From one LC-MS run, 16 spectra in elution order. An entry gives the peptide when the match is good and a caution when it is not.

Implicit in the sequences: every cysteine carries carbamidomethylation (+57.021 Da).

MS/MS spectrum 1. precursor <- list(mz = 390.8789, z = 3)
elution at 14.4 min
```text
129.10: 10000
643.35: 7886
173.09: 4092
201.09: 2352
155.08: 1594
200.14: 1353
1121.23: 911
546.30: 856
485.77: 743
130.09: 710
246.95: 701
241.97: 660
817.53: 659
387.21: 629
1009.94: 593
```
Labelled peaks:
546.30: y_6
643.35: y_7
485.77: y_11++
201.09: b_2
173.09: a_2
155.08: internal PG
200.14: internal AK
Suggested sequence: AEAGAKPGGTVGR 0.90
Mods: none | Neutral mass: 1169.615 Da

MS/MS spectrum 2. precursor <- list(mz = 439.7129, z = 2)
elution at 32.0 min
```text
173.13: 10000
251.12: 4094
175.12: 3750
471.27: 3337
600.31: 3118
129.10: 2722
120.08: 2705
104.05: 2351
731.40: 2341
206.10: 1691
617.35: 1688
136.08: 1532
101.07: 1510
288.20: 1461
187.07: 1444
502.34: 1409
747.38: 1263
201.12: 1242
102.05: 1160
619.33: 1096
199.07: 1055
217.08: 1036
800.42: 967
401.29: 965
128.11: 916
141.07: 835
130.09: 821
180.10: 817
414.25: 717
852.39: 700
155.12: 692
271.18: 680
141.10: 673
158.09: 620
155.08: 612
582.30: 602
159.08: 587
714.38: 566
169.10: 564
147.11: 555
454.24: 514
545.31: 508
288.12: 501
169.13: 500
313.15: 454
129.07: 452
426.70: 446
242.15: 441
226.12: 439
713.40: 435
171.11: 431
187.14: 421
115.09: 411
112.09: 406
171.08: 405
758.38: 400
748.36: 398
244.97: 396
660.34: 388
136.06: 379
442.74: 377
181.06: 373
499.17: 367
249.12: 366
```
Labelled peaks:
175.12: y_1
414.25: y_4
471.27: y_5
600.31: y_6
747.38: y_7
158.09: y_1-NH3
454.24: y_5-NH3
582.30: y_6-H2O
251.12: a_2
226.12: internal GPA
102.05: Imm-E
104.05: Imm-M
112.09: Imm-R-NH3
120.08: Imm-F
Suggested sequence: MFEGPAAR 0.95
Mods: none | Neutral mass: 877.411 Da

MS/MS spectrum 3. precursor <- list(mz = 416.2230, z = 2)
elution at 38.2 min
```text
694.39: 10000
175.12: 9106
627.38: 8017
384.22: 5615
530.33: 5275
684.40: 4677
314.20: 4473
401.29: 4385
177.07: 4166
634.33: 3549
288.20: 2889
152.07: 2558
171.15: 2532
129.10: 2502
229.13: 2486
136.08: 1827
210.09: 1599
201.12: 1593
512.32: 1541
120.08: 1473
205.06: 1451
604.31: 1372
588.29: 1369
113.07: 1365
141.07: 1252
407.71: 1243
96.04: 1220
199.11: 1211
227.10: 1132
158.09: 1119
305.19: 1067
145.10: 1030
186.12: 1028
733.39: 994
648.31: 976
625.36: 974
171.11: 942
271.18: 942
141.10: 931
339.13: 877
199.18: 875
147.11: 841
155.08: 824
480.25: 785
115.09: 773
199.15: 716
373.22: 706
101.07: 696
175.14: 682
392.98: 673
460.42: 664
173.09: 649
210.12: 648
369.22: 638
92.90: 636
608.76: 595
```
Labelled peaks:
175.12: y_1
288.20: y_2
401.29: y_3
530.33: y_4
627.38: y_5
314.20: y_5++
684.40: y_6
205.06: b_2
158.09: y_1-NH3
271.18: y_2-NH3
512.32: y_4-H2O
305.19: y_5-H2O++
141.07: b_2-CH4SO
480.25: b_5-CH4SO
177.07: a_2
384.22: precursor-CH4SO++
407.71: precursor-NH3++
155.08: internal GP
199.11: internal PE-CO
227.10: internal PE
Suggested sequence: M(+15.99)GPELLR 0.98
Mods: oxidation on M1 | Neutral mass: 830.431 Da

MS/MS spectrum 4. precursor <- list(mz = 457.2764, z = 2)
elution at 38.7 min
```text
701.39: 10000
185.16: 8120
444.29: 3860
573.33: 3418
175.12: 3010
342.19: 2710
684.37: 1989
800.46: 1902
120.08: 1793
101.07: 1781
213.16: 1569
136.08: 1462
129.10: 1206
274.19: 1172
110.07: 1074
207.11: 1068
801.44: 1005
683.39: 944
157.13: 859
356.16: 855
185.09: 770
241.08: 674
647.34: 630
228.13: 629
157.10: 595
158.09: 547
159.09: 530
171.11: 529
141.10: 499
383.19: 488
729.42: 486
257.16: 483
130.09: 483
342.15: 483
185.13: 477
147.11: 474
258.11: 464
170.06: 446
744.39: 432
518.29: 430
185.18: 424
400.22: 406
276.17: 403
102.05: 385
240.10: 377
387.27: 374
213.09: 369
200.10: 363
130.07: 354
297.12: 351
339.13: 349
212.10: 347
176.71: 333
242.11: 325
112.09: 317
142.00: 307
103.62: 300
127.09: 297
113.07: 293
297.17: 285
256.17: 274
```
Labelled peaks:
175.12: y_1
274.19: y_2
444.29: y_4
573.33: y_5
701.39: y_6
800.46: y_7
213.16: b_2
158.09: y_1-NH3
257.16: y_2-NH3
683.39: y_6-H2O
684.37: y_6-NH3
342.19: y_6-H2O++
185.16: a_2
171.11: internal GL
228.13: internal VQ
240.10: internal QE-H2O
258.11: internal QE
101.07: Imm-Q
102.05: Imm-E
112.09: Imm-R-NH3
Suggested sequence: LVQEGLVR 0.99
Mods: none | Neutral mass: 912.538 Da

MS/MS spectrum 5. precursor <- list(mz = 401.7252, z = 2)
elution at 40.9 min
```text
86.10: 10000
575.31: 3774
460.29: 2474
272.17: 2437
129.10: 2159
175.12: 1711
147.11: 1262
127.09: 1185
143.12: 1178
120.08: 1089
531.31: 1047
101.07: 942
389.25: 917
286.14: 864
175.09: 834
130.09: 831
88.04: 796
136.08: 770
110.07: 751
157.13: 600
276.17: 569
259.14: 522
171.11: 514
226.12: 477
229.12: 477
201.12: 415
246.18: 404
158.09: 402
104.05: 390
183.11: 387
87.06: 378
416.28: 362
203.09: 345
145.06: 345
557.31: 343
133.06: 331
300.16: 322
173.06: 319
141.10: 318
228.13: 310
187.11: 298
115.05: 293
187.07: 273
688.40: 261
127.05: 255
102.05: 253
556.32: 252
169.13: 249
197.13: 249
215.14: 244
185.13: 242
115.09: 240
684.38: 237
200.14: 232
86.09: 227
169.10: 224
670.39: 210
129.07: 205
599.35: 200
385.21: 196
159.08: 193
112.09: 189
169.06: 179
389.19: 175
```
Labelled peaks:
175.12: y_1
276.17: y_2
389.25: y_3
460.29: y_4
575.31: y_5
688.40: y_6
115.05: b_2
228.13: b_3
158.09: y_1-NH3
259.14: y_2-NH3
557.31: y_5-H2O
670.39: y_6-H2O
87.06: a_2
200.14: a_3
143.12: internal GL-CO
157.13: internal AL-CO
159.08: internal DA-CO
171.11: internal GL
185.13: internal AL
187.07: internal DA
197.13: internal LT-H2O
201.12: internal LD-CO
215.14: internal LT
229.12: internal LD
286.14: internal GLD
300.16: internal LDA
86.10: Imm-L/I
88.04: Imm-D
112.09: Imm-R-NH3
Suggested sequence: GGLDALTR 0.95
Mods: none | Neutral mass: 801.436 Da

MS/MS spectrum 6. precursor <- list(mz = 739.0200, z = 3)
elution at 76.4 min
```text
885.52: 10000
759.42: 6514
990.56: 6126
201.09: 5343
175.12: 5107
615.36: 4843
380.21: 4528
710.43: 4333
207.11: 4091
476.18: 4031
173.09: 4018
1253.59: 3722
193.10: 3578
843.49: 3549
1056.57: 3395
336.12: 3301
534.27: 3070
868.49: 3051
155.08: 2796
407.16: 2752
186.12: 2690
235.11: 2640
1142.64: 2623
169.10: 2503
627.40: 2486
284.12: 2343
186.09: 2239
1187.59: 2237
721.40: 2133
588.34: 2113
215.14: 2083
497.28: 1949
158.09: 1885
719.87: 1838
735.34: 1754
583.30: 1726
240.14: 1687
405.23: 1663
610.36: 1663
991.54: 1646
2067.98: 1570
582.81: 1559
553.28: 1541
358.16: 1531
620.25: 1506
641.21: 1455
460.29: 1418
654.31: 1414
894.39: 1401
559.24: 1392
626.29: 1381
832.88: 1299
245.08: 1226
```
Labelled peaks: nothing assigned
Suggested sequence: unknown
Neutral mass: 2214.038 Da

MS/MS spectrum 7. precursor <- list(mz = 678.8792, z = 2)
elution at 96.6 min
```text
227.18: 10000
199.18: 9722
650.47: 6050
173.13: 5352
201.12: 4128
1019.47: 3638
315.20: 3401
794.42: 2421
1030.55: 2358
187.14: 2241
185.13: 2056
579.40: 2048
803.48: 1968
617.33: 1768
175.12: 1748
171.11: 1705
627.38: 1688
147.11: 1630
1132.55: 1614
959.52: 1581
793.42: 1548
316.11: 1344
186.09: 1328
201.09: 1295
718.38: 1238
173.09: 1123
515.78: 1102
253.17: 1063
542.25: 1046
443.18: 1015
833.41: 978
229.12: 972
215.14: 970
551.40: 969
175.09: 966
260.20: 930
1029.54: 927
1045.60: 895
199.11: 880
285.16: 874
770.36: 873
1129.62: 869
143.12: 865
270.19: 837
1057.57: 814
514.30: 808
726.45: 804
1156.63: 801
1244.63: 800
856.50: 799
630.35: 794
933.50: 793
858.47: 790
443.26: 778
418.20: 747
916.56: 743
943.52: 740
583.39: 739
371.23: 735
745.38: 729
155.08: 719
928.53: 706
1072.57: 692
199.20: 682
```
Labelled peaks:
175.12: y_1
745.38: y_6
858.47: y_7
959.52: y_8
1129.62: y_10
285.16: b_3
Suggested sequence: LNGLTLEELAQR 0.85
Mods: none | Neutral mass: 1355.744 Da
Likely interfering peptide: LLLGEDTPEMLK, 2+, precursor 679.87. Ions: y_1 147.11, b_2 227.18, y_2 260.20, y_5 617.33, y_6 718.38, y_7 833.41, y_9 1019.47, y_10 1132.55

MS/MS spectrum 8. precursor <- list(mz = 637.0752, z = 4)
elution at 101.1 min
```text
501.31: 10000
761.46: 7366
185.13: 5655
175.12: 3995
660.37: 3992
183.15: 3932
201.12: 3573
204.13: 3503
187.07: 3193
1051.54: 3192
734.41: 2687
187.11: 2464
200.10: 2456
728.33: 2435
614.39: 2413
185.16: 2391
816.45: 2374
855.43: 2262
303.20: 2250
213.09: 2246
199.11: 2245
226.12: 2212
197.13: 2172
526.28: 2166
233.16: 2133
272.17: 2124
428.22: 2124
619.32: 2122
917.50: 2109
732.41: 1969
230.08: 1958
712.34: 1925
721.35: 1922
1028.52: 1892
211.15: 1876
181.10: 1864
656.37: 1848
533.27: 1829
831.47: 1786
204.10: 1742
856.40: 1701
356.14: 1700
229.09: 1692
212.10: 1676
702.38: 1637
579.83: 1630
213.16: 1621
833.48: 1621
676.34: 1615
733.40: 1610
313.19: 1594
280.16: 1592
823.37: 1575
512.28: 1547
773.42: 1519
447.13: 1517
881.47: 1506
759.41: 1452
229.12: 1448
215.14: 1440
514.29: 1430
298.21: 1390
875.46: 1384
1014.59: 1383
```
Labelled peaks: nothing assigned
Suggested sequence: none found
Neutral mass: 2544.272 Da

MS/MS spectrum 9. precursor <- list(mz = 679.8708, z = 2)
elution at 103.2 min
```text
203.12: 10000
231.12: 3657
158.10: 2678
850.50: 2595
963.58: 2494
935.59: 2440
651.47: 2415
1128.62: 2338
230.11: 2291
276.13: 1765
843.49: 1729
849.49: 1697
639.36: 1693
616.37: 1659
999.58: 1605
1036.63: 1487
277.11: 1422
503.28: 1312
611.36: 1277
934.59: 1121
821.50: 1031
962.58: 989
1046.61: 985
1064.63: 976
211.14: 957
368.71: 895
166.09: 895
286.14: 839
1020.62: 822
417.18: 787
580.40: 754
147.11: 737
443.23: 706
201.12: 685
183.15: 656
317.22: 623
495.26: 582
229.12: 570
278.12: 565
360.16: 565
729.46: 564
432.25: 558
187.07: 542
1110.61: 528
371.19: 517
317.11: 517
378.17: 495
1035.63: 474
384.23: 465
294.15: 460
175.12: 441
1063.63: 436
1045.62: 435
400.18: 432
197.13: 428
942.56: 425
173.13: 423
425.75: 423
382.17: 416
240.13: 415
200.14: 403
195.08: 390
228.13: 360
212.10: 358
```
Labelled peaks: nothing assigned
Suggested sequence: no confident match
Neutral mass: 1357.727 Da

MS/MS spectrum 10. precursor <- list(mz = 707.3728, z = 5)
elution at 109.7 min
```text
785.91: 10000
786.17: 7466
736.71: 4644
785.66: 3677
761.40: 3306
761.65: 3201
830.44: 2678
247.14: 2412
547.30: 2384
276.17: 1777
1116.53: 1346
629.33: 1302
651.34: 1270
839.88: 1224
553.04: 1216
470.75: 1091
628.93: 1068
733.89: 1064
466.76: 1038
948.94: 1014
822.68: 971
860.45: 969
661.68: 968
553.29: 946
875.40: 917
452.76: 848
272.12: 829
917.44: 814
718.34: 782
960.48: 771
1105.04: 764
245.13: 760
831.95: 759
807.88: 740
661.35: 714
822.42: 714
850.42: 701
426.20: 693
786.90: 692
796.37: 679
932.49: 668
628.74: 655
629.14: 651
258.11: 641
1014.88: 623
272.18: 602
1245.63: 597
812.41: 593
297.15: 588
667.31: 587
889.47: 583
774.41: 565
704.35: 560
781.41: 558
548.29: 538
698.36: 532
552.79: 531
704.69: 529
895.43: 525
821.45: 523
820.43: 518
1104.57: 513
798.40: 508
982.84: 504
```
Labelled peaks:
276.17: y_2
470.75: y_8++
820.43: y_14++
547.30: y_14+++
661.35: y_18+++
704.35: y_19+++
1104.57: y_20++
736.71: y_20+++
774.41: y_21+++
830.44: y_23+++
1014.88: y_29+++
628.74: y_30^5
247.14: b_2
698.36: b_7-H2O
258.11: internal GAE
426.20: internal PAGAE
628.93: y_30^5 13C
629.14: y_30^5 13C2
629.33: y_30^5 13C3
661.68: y_18+++ 13C
Suggested sequence: VFFPPAGAEKPALPEVGADGIRFPEGQPRPETR 0.80
Neutral mass: 3531.828 Da

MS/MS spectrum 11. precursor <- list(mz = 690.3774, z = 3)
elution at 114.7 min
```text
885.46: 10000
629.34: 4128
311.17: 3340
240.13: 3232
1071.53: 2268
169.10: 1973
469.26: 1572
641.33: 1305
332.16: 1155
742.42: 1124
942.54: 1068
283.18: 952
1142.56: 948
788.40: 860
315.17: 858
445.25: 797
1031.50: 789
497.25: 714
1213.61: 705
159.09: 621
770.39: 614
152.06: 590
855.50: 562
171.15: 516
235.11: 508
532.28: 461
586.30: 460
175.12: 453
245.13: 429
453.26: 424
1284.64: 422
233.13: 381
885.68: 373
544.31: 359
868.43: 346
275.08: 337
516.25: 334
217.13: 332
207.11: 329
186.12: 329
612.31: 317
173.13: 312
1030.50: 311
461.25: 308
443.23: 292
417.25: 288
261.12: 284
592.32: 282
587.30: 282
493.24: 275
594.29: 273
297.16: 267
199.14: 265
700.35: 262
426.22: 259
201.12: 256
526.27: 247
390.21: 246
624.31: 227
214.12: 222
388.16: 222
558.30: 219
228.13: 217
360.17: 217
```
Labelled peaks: nothing assigned
Suggested sequence: not identified
Neutral mass: 2068.110 Da

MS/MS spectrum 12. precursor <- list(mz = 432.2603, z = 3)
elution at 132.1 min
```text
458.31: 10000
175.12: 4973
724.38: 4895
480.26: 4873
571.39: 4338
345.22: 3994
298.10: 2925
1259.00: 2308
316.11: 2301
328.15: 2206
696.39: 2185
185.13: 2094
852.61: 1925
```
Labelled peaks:
175.12: y_1
345.22: y_3
458.31: y_4
571.39: y_5
480.26: b_4
724.38: b_6
185.13: internal LA
Suggested sequence: KFGFPFILAVR 0.99
Mods: none | Neutral mass: 1293.759 Da

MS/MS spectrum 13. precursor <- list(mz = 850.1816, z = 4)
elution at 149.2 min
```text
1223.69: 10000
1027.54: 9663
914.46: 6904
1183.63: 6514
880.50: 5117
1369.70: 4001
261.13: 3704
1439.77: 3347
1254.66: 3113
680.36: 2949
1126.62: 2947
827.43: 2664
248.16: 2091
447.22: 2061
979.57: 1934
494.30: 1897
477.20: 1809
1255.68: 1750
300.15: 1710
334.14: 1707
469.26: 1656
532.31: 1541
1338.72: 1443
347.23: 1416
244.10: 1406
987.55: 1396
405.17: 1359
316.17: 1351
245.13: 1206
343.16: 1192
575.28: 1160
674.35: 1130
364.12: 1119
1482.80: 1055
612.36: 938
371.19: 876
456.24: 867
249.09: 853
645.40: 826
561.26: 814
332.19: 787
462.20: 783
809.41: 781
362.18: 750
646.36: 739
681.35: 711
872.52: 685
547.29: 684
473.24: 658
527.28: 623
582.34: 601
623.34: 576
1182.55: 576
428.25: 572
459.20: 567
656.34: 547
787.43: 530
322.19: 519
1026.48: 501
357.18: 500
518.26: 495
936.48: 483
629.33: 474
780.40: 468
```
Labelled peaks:
347.23: y_3
532.31: y_6
645.40: y_7
872.52: y_10
987.55: y_11
316.17: b_3
809.41: b_16++
428.25: y_10-NH3++
Suggested sequence: MAILYGGSVKPDNAAELFSMSDIDGGLIGGASLK 0.60
Neutral mass: 3396.697 Da
Likely interfering peptide: FALDAGVLSFGEFVTK, 2+, precursor 850.95. Ions: y_2 248.16, b_4 447.22, y_4 494.30, b_5 518.26, b_6 575.28, y_5 623.34, b_7 674.35, y_7 827.43, y_8 914.46, y_9 1027.54, y_10 1126.62, y_11 1183.63, y_13 1369.70

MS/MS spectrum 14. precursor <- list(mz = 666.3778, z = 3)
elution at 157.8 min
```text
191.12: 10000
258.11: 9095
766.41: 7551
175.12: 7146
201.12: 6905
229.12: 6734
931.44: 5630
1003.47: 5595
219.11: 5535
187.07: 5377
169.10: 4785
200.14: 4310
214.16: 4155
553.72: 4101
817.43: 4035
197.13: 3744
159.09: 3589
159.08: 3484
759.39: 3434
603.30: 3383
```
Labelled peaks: nothing assigned
Suggested sequence: not identified
Neutral mass: 1996.112 Da

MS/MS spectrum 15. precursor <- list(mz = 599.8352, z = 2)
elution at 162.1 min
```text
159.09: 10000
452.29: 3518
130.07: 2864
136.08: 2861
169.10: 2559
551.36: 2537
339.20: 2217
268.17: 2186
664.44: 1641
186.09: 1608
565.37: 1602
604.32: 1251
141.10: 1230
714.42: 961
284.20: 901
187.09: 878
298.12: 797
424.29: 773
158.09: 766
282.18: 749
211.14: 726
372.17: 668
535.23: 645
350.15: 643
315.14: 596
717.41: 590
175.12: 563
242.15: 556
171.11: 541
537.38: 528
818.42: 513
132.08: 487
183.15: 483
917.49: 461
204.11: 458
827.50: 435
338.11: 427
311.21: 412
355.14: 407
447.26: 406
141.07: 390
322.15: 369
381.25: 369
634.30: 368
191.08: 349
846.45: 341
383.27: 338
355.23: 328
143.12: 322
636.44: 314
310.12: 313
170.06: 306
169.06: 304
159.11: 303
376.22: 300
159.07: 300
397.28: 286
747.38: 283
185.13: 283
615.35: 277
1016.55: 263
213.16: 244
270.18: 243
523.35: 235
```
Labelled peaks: nothing assigned
Suggested sequence: unknown
Neutral mass: 1197.656 Da

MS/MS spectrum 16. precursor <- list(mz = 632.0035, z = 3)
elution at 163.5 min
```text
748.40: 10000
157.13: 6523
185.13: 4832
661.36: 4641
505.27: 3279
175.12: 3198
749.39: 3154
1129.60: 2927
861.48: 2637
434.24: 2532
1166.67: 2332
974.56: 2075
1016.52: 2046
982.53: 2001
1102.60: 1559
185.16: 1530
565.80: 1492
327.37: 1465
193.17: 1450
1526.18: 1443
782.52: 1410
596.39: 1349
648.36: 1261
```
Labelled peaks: nothing assigned
Suggested sequence: none found
Neutral mass: 1892.989 Da

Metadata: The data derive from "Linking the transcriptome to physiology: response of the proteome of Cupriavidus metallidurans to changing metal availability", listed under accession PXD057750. Species of origin: Cupriavidus metallidurans CH34. Experimental condition: medium: Tris-buffered mineral salt medium with sodium gluconate. Proteins were subjected to digestion with trypsin. MS/MS on Orbitrap Exploris 480, fragmentation by HCD.